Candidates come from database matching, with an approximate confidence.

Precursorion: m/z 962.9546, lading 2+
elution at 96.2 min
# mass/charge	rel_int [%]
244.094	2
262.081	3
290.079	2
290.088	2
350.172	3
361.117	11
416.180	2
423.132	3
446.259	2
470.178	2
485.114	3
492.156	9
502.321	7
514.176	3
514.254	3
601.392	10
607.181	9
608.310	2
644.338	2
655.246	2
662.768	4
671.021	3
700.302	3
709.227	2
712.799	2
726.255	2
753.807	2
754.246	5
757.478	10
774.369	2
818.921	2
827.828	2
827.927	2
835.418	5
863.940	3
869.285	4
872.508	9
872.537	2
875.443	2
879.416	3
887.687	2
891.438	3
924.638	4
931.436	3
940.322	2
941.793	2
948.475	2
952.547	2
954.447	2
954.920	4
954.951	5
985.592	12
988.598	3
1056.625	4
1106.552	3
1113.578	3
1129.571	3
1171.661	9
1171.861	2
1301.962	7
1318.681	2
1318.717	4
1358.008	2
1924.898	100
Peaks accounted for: a2 at 262.081, b2 at 290.079, b3 at 361.117, b4 at 492.156, y4 at 502.321, y5 at 601.392, b5 at 607.181, a6 at 726.255, b6 at 754.246, y7 at 757.478, b7 at 869.285, y8 at 872.508, b8 at 940.322, precursor-NH3²⁺ at 954.447, y9 at 985.592, y10 at 1056.625, y11 at 1171.661, y12 at 1318.717, precursor at 1924.898
Suggested sequence: C[Carbamidomethyl]EAMDFDALDGVVELIK (0.99)
Modified residues: carbamidomethylation on C1; Matched intensity: 63%; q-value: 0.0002; Measured neutral mass: 1923.895 Da

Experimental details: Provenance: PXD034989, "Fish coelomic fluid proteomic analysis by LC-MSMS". Peptides were generated by digestion with trypsin. Which instrument? timsTOF Pro.